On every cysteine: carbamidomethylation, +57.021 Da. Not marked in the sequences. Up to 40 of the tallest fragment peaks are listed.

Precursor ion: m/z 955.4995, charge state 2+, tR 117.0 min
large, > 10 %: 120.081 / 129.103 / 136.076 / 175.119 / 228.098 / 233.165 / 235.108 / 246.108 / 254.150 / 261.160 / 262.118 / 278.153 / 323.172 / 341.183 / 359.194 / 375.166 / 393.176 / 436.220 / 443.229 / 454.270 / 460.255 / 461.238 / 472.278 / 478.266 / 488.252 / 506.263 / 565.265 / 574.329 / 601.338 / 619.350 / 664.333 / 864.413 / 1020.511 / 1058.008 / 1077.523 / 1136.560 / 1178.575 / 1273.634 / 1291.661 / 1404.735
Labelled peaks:
y2 278.153
y4 436.220
y5 565.265
y6 664.333
y8 864.413
y10 1020.511
y11 1077.523
y12 1178.575
y13 1291.661
y14 1404.735
b2 235.108
b4 393.176
b5 506.263
b6 619.350
y1-18 129.103
y13-18 1273.634
b4-18 375.166
b5-18 488.252
b6-18 601.338
a5 478.266
internal SGT-18 228.098
internal SGT 246.108
internal SGTL 359.194
imm F 120.081
Assignment: FSGTLIITGGVAEVESAMK (99%)
Mods: none
Elemental formula: C84H140N20O28S
Precursor mass error: -1.2 ppm
Explained intensity: 72%
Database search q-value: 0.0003

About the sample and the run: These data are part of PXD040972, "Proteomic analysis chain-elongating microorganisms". The peptides result from digestion with trypsin. Instrument: Q Exactive; fragmentation: HCD.